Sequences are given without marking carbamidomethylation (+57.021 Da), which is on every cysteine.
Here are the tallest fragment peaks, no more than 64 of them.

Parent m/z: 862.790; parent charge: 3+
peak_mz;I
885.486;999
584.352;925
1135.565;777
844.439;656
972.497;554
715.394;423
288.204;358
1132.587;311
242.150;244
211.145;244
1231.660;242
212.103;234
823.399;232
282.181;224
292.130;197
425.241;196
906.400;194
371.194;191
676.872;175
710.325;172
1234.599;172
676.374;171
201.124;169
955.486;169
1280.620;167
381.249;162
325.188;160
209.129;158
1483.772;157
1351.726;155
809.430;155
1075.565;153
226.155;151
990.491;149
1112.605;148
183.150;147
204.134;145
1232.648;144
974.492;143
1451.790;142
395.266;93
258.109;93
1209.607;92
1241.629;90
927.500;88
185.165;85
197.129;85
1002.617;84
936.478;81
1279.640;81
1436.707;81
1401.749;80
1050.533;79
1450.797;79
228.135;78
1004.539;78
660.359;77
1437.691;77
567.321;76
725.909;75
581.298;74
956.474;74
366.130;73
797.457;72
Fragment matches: 209.129 = b2-NH3, 226.155 = b2, 288.204 = y2, 325.188 = internal-PNL, 567.321 = y5-NH3, 584.352 = y5, 676.374 = b12(2+), 676.872 = b12(2+) iso1, 715.394 = y6, 725.909 = b13(2+), 844.439 = y7, 972.497 = y8, 1002.617 = b9, 1135.565 = y9, 1351.726 = b12, 1436.707 = y12, 1450.797 = b13, 1451.790 = b13 iso1
Assignment: KPKPNPNLLFSDVYQEMPAQLR with an M+1 precursor
Estimated probability: 90%
Protein's organism: Homo sapiens
Residues the ladder does not order: K1-P2, K3-L9, S11-D12, P18-Q20, L21-R22

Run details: The sample was obtained from Homo sapiens. Biopsies homogenized in sodium deoxycholate buffer, FASP trypsin digestion, ethyl acetate phase inversion cleanup; nanoLC C18 50 cm column, 225 min gradient, Q Exactive Plus positive mode DDA top12, technical triplicates. Sample conditions: material: colon mucosa biopsy (sigmoid); clinical group: ulcerative colitis (non-inflamed tissue); method: nanoLC C18, Q Exactive Plus, positive DDA, label-free. Enzyme: trypsin. Fragmentation = HCD.